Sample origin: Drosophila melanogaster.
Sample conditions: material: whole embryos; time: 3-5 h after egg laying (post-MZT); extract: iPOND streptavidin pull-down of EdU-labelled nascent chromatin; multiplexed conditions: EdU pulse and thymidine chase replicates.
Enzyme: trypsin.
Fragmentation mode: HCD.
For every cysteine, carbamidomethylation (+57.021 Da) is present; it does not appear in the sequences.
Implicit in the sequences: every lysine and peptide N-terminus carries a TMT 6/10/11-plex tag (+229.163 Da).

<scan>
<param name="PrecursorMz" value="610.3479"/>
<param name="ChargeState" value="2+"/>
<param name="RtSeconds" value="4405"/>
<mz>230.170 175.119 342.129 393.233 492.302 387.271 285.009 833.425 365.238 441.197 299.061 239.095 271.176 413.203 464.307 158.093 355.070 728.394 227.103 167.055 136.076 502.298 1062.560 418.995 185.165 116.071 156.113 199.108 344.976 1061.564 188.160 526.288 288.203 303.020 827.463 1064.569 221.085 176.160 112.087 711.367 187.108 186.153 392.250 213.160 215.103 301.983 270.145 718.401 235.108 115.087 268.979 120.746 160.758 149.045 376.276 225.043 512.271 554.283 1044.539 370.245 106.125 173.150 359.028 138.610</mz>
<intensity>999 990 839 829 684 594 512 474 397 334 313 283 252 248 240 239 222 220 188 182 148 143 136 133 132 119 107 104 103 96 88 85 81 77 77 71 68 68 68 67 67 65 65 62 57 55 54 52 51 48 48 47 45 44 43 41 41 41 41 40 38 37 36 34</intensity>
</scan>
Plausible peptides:
1. YVPEDVLR: 0.99
Error: +0.1 ppm
Matched intensity: 69%
Cleavages seen: 6 of 7
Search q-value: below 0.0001
Protein: Bleomycin hydrolase (Dmel\CG1440, X2JEJ0)
Observed mass: 1218.681 Da
Residues whose order the peaks leave open: P3-E4
Peak assignments:
175.119 y1
288.203 y2
387.271 y3
502.298 y4
728.394 y6
827.463 y7
393.233 b1
492.302 b2
718.401 b4
833.425 b5
158.093 y1-NH3
271.176 y2-NH3
370.245 y3-NH3
711.367 y6-NH3
365.238 a1
464.307 a2
185.165 internal VL-CO
187.108 internal DV-CO
199.108 internal PE-CO
213.160 internal VL
215.103 internal DV
227.103 internal PE
342.129 internal PED
441.197 internal VPED
554.283 internal PEDVL
112.087 immonium R-NH3
136.076 immonium Y
230.170 cleaved tag